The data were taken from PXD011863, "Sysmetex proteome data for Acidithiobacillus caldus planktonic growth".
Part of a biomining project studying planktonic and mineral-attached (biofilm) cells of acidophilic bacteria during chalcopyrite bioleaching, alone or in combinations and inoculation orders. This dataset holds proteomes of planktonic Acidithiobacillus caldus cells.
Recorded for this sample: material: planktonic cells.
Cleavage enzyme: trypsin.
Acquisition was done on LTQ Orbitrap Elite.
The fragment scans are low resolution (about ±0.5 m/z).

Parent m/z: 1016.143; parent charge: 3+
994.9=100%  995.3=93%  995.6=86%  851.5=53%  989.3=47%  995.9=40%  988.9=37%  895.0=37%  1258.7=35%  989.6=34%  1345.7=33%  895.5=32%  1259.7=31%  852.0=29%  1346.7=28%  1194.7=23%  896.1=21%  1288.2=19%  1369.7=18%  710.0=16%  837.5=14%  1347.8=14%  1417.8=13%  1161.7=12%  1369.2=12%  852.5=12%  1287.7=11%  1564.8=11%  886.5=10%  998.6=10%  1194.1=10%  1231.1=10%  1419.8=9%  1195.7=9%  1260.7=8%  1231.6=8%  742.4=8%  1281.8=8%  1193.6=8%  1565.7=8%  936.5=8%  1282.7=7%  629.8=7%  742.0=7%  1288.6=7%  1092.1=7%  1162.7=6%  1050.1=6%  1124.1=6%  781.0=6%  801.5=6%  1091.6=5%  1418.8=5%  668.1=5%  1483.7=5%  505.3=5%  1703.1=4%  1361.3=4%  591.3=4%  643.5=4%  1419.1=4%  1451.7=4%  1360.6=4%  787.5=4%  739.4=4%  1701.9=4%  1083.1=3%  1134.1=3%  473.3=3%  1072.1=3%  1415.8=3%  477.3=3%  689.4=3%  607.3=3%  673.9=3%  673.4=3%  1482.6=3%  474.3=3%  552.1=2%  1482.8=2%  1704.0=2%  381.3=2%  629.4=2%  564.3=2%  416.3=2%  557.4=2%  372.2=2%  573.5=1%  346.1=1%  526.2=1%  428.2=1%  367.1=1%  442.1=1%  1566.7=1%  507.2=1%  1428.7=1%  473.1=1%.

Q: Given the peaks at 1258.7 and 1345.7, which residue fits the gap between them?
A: Gap 87.0: serine (S), residue mass 87.0.

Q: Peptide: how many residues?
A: Its length is 29 residues.

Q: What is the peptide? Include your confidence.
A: SMNQSLGADRSAGAAFHSPNVM[Oxidation]GTGIYYK
Confidence: near certain, 99%

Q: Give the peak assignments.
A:
473.3,y3+
643.5,y5+
801.5,y7+
1161.7,y10+
1258.7,y11+
1345.7,y12+
673.4,y12++
1482.8,y13+
742.0,y13++
1072.1,y20++
1417.8,b15+
1564.8,b16+
1701.9,b17+
895.0,b18++
1050.1,b21++
1231.1,b25++
1287.7,b26++
1369.2,b27++
886.5,y16++ or b9-H2O+
1193.6,y23++ or b24-H2O++
1162.7,y10+ M+1
1259.7,y11+ M+1
1418.8,b15+ M+1
1565.7,b16+ M+1
1703.1,b17+ M+1